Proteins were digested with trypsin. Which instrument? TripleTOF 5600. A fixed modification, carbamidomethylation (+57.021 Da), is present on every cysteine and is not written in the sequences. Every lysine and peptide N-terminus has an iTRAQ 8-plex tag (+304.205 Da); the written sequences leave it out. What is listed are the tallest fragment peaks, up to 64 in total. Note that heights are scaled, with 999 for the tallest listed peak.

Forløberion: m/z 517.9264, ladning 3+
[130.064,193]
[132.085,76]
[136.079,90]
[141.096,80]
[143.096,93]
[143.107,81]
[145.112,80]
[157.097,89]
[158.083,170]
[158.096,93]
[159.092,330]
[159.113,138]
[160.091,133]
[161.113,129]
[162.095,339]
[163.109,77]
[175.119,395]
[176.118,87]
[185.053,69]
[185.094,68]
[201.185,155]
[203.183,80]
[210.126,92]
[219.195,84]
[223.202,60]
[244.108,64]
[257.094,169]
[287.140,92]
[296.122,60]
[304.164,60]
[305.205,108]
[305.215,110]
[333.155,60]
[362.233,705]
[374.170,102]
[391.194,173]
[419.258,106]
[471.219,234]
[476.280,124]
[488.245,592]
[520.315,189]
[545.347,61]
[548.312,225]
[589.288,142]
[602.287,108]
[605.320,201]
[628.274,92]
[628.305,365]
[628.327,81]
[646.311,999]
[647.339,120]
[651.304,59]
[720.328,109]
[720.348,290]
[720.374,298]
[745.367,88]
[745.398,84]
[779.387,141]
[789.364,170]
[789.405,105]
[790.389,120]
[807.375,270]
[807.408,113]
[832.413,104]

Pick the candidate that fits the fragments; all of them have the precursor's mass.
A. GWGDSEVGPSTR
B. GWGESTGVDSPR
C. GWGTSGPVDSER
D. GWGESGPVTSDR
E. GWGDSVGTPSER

Choice E (GWGDSVGTPSER). b and y ions matched to peaks: 7 for A, 3 for B, 5 for C, 3 for D and 12 for E.

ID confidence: almost certain
Marked peaks:
m/z 157.097: int(VG)
m/z 159.092: imm W
m/z 175.119: y1
m/z 185.094: int(PS)
m/z 244.108: int(WG)
m/z 287.140: y2-NH3
m/z 304.164: y2
m/z 362.233: b1
m/z 374.170: y3-NH3
m/z 391.194: y3
m/z 471.219: y4-NH3
m/z 488.245: y4
m/z 520.315: a2
m/z 548.312: b2
m/z 589.288: y5
m/z 628.305: y6-H2O
m/z 646.311: y6
m/z 720.374: b4
m/z 745.398: y7
m/z 807.408: b5
m/z 832.413: y8